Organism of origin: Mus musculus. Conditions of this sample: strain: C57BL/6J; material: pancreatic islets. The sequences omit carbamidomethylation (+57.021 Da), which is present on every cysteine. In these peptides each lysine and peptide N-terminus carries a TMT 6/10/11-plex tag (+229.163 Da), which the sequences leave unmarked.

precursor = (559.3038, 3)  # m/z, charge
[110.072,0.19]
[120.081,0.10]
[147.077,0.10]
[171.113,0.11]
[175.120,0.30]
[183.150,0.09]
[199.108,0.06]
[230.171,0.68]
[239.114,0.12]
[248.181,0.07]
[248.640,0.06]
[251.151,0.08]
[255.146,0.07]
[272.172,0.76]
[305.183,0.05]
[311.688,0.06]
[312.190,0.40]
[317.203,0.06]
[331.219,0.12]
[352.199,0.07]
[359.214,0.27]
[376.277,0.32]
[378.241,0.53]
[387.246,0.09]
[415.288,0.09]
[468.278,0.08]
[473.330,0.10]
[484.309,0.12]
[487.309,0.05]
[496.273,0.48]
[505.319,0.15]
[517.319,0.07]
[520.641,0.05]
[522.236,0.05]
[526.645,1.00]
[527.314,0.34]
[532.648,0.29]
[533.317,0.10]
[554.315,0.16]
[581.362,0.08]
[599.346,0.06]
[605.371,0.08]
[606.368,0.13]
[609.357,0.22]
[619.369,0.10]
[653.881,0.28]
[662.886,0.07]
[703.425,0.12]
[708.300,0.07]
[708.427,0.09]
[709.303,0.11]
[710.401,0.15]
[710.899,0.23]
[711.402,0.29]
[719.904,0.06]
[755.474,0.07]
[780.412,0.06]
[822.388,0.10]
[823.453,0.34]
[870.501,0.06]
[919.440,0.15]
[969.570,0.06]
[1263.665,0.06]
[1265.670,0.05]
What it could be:
  EHLVDGKS[+79.9663]PR (prob. 99%)
Chemical formula: C64[13C]8H121N18[15N]2O23P
Calculated monoisotopic mass: 1674.8860 Da
Mass error: +2.1 ppm
Cleavages seen: 8 of 9
Protein match: Ras-specific guanine nucleotide-releasing factor 2 (Rasgrf2, P70392)
Position in protein: 710-719
Explained peaks: {"precursor-H3PO4+++": 526.65, "y2": 272.17, "intact tag": 230.17, "y5-H3PO4++": 378.24, "b2": 496.27, "b5": 823.45, "y1": 175.12, "b8-H3PO4++": 653.88, "b1": 359.21, "b3": 609.36, "imm. H": 110.07, "a1": 331.22, "b7++": 619.37, "int. GK": 415.29, "b4": 708.43, "a2": 468.28, "a3": 581.36, "int. HL": 251.15, "y2-NH3": 255.15, "y5-H3PO4": 755.47, "b2++": 248.64, "y7-H3PO4": 969.57, "y6-H3PO4": 870.50, "b3++": 305.18}